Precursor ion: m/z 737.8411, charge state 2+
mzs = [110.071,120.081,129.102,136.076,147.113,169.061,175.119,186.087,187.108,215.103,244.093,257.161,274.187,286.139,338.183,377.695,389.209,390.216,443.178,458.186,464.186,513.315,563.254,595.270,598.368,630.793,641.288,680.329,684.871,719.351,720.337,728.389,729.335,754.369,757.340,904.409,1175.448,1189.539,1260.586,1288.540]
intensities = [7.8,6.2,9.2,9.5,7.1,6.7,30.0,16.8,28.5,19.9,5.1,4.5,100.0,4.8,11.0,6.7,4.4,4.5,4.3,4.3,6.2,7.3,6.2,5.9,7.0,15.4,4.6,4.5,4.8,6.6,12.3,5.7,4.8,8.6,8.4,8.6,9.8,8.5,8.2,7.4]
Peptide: DVAGDIFH[+57.0215]QQC[+57.0215]K [0.75]
Ion assignments:
187.108  a2
215.103  b2
630.793  y10++
129.102  y1-H2O
904.409  y6
1189.539  y9
757.340  y5
1260.586  y10
110.071  immonium H
147.113  y1
120.081  immonium F
563.254  y4
595.270  y9++
244.093  int AGD
286.139  b3
680.329  y11++
458.186  b5

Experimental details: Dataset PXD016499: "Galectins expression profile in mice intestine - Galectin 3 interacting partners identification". This one is from Mus musculus. Sample conditions: strain: C57BL/6; material: jejunum enterocytes. The proteins were cleaved with trypsin. Fragment ions were generated by HCD.